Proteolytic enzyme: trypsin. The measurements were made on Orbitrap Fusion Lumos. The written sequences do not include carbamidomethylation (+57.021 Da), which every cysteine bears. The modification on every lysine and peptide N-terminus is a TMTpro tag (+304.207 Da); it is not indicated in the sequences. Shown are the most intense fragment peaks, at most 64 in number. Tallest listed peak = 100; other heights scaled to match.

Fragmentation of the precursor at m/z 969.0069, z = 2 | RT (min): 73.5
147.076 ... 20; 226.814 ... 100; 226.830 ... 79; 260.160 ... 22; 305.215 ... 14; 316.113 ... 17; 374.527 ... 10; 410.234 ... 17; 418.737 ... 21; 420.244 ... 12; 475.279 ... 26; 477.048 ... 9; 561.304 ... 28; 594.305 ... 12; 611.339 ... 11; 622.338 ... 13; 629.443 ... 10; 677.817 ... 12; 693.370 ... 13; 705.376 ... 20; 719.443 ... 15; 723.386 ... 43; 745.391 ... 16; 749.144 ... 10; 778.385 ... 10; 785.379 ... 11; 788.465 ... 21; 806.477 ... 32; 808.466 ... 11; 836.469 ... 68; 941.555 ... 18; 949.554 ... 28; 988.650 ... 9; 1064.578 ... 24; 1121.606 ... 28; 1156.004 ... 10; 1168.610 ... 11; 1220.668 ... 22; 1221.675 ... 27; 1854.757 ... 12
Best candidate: DTTTIIDGVGEEAAIQ 0.99
Modified residues: only the fixed ones
Precursor error: +1.6 ppm
Explained intensity: 40%
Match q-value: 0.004
Precursor neutral mass: 1935.999 Da
Peptide ends: one end was not made by the enzyme
Order taken from the database: G10-A14
Fragment matches:
y1 147.076
y2 260.160
intact tag 305.215
int GEE 316.113
b1 420.244
b3 622.338
b4-18 705.376
b4 723.386
b5 836.469
b6 949.554
b7 1064.578
b8 1121.606
b9 1220.668
b9 13C 1221.675